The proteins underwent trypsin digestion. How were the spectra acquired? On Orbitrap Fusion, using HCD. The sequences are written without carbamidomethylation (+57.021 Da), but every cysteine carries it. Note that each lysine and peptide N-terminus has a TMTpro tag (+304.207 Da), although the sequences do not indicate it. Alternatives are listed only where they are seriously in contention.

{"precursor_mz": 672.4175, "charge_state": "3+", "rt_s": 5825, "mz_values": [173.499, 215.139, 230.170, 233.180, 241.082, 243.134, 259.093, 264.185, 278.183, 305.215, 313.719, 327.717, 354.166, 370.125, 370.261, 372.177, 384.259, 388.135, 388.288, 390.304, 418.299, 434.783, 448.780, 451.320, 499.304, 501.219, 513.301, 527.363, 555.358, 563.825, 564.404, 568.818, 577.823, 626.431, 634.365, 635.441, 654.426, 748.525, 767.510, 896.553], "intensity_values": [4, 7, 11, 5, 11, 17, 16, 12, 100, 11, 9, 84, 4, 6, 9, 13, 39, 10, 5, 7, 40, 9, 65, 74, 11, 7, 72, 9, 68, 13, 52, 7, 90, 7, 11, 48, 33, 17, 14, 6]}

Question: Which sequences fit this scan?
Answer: {"LHVLEEELLALK": "confident"}

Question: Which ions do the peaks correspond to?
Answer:
int LE-CO	215.139
int EE-H2O	241.082
int LE	243.134
int EE	259.093
b2²⁺	278.183
tag ion	305.215
b3²⁺	327.717
int LEE-H2O	354.166
int EEE-H2O	370.125
int LEE	372.177
b4²⁺	384.259
int EEE	388.135
a1	390.304
b1	418.299
b5²⁺	448.780
y1	451.320
int LEEE	501.219
b6²⁺	513.301
a2	527.363
b2	555.358
y2	564.404
b7-H2O²⁺	568.818
b7²⁺	577.823
a3	626.431
b8²⁺	634.365
y3	635.441
b3	654.426
y4	748.525
b4	767.510
b5	896.553